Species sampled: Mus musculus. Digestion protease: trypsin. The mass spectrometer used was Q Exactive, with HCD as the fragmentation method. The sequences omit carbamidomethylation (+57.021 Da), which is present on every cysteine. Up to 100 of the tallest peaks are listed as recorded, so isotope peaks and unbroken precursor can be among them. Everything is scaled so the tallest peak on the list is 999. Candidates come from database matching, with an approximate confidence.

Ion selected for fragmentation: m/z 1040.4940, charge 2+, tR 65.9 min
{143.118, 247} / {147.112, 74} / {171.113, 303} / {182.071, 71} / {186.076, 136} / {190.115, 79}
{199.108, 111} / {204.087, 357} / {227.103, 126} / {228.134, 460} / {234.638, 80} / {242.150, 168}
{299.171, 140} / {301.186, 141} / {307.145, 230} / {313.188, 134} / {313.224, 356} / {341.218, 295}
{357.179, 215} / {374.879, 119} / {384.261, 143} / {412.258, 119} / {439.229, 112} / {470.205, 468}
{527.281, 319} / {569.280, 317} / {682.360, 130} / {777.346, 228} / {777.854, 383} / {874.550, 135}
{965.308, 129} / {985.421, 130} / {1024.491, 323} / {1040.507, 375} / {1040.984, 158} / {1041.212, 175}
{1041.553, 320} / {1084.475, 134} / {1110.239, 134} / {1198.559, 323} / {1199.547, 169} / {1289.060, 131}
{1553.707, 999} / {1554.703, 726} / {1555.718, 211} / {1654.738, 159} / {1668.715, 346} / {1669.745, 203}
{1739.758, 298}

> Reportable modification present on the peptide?
Modifications to report: none.

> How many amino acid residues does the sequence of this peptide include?
Residues: 19.

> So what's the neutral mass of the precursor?
2078.973 Da, from (m/z − 1.00728) × 2.

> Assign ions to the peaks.
147.112 -> y1 +K; 307.145 -> y2 +C; 470.205 -> y3 +Y; 569.280 -> y4 +V; 682.360 -> y5 +I; 1024.491 -> y8 +PNM; 1198.559 -> y10 +SS; 1553.707 -> y13 +PEE; 777.346 -> y13^2; 1668.715 -> y14 +D; 1739.758 -> y15 +A; 171.113 -> b2 +AV; 228.134 -> b3 +G; 341.218 -> b4 +I; 412.258 -> b5 +A; 527.281 -> b6 +D; 143.118 -> a2; 313.224 -> a4; 384.261 -> a5; 199.108 -> int(PE-CO); 227.103 -> int(PE); 242.150 -> int(GIA); 357.179 -> int(GIAD); 777.854 -> y13^2 13C; 1554.703 -> y13 13C; 1555.718 -> y13 13C2

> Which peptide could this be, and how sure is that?
AVGIADPEESSPNMIVYCK (confidence 99%)

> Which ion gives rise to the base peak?
m/z 1553.707 is due to y13, that is, the last 13 residues (PEESSPNMIVYCK), charge 1+.